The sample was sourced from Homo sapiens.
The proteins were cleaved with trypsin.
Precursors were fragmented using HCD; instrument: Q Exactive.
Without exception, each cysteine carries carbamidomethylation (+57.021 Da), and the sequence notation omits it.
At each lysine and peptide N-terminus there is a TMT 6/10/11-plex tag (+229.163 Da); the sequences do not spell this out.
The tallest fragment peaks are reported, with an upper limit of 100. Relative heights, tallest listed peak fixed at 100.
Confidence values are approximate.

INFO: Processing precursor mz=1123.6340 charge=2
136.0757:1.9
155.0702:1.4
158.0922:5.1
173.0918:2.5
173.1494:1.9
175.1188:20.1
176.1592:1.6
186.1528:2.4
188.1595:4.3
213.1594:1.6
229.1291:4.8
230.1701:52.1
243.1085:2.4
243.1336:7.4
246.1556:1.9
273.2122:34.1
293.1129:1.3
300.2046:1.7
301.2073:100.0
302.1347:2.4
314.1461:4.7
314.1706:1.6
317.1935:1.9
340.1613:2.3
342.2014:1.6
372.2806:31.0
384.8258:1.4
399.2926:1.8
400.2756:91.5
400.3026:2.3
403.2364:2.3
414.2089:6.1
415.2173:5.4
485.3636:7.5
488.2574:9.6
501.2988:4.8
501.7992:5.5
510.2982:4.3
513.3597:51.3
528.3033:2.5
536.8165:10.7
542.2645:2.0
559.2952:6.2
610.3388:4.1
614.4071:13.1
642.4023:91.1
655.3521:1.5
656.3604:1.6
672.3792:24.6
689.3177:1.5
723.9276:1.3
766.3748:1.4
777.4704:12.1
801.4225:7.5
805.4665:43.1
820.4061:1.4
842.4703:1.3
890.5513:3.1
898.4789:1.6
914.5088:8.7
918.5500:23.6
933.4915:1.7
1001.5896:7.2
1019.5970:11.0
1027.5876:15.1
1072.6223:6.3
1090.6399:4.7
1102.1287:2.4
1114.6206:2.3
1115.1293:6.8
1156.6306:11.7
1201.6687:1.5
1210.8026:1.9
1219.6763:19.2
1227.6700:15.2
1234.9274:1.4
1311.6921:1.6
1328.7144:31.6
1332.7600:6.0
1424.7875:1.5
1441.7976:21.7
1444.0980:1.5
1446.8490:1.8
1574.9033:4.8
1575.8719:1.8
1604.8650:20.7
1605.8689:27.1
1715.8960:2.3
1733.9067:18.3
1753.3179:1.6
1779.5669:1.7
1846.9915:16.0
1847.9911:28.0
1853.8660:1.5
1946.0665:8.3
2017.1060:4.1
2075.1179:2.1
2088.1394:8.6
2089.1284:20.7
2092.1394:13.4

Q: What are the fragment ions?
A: imm Y = 136.0757 | y1-NH3 = 158.0922 | int. TA = 173.0918 | y1 = 175.1188 | int. VL = 213.1594 | y2-NH3 = 229.1291 | tag ion = 230.1701 | int. AGN = 243.1085 | int. LE = 243.1336 | y2 = 246.1556 | a1 = 273.2122 | int. EY = 293.1129 | b1 = 301.2073 | int. TAE = 302.1347 | int. AGNA = 314.1461 | int. AEI = 314.1706 | y3 = 317.1935 | int. VLE = 342.2014 | a2 = 372.2806 | b2 = 400.2756 | y4-NH3 = 414.2089 | int. LTAE = 415.2173 | a3 = 485.3636 | y5 = 488.2574 | b3 = 513.3597 | y6-NH3 = 542.2645 | y6 = 559.2952 | a4 = 614.4071 | b4 = 642.4023 | y7-NH3 = 655.3521 | y7 = 672.3792 | a5 = 777.4704 | y8 = 801.4225 | b5 = 805.4665 | a6 = 890.5513 | y9 = 914.5088 | b6 = 918.5500 | b7-H2O = 1001.5896 | b7 = 1019.5970 | y10 = 1027.5876 | b8-H2O = 1072.6223 | b8 = 1090.6399 | precursor-H2O(2+) = 1114.6206 | precursor-NH3(2+) = 1115.1293 | y11 = 1156.6306 | b9-H2O = 1201.6687 | b9 = 1219.6763 | y12 = 1227.6700 | y13-NH3 = 1311.6921 | y13 = 1328.7144 | b10 = 1332.7600 | y14 = 1441.7976 | y15 = 1604.8650 | y15 M+1 = 1605.8689 | y16-H2O = 1715.8960 | y16 = 1733.9067 | y17 = 1846.9915 | y17 M+1 = 1847.9911 | y18 = 1946.0665

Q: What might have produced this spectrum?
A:
1. AVLEYLTAEILELAGNAAR: 99%

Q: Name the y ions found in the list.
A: y1, y2, y3, y5, y6, y7, y8, y9, y10, y11, y12, y13, y14, y15, y16, y17 and y18.